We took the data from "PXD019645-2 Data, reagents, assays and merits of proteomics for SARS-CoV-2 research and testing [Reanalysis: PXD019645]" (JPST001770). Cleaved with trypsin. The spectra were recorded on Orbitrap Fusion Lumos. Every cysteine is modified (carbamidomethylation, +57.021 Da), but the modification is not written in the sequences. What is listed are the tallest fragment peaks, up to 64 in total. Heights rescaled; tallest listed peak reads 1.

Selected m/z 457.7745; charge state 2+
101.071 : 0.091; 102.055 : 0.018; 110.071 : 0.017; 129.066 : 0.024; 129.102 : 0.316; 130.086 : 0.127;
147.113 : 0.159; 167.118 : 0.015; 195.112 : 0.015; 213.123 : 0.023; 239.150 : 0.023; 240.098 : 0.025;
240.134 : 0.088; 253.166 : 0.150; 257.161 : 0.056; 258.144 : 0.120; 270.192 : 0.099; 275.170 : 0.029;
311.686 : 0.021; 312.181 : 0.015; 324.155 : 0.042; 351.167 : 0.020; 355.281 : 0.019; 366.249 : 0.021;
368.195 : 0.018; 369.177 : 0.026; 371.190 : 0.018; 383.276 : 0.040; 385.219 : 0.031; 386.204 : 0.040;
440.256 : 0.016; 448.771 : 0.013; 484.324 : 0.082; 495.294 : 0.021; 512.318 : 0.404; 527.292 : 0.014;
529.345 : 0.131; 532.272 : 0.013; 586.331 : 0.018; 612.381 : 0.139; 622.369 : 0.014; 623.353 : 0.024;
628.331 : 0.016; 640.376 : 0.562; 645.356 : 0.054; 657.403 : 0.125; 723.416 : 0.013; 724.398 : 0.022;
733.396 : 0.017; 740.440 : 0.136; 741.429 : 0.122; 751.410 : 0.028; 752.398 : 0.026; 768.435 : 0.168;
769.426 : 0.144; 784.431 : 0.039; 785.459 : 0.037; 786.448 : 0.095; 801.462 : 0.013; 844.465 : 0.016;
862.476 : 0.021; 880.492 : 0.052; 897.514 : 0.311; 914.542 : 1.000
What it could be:
1. LRLEQQK 0.99
Elemental formula: C39H71N13O12 | Monoisotopic mass: 913.5345 Da | Mass error: -0.1 ppm | Intensity explained: 73% | Bond coverage: 6 of 6 | Stretches of unproven order: none
Ion assignments: 147.113: y1 | 275.170: y2 | 532.272: y4 | 645.356: y5 | 801.462: y6 | 270.192: b2 | 383.276: b3 | 512.318: b4 | 640.376: b5 | 768.435: b6 | 129.102: y1-H2O | 130.086: y1-NH3 | 257.161: y2-H2O | 258.144: y2-NH3 | 385.219: y3-H2O | 386.204: y3-NH3 | 628.331: y5-NH3 | 784.431: y6-NH3 | 253.166: b2-NH3 | 366.249: b3-NH3 | 495.294: b4-NH3 | 622.369: b5-H2O | 623.353: b5-NH3 | 311.686: b5-H2O++ | 312.181: b5-NH3++ | 751.410: b6-NH3 | 355.281: a3 | 484.324: a4 | 612.381: a5 | 740.440: a6 | 448.771: precursor-H2O++ | 914.542: precursor | 371.190: int LEQ | 527.292: int RLEQ | 101.071: immonium Q | 102.055: immonium E